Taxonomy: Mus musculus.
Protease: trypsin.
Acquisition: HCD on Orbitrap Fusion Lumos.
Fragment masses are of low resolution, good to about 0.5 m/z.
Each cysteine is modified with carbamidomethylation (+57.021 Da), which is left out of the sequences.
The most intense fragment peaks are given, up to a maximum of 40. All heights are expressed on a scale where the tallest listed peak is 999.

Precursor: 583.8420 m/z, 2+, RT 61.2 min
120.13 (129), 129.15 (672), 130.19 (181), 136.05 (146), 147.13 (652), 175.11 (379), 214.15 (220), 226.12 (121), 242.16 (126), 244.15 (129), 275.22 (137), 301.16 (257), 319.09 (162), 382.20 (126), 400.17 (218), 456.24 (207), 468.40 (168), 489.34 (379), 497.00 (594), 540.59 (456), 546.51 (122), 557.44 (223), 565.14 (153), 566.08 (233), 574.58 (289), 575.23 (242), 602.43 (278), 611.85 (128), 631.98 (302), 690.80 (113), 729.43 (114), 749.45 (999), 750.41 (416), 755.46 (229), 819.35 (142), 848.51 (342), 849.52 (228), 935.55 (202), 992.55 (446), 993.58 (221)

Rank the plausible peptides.
SSGSVFITLKK, confident

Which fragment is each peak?
749.45 = y6 | 129.15 = y1-H2O | 147.13 = y1 | 497.00 = y9²⁺ | 540.59 = y10²⁺ | 992.55 = y9 | 750.41 = y6 isotope | 489.34 = y4 | 175.11 = b2 | 848.51 = y7 | 602.43 = y5 | 301.16 = b4-H2O | 849.52 = y7 isotope | 993.58 = y9 isotope | 214.15 = b3-H2O | 400.17 = b5-H2O | 935.55 = y8 | 468.40 = y8²⁺ | 319.09 = b4 | 565.14 = b6 | 275.22 = y2 | 120.13 = immonium F

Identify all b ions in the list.
b2, b4 and b6.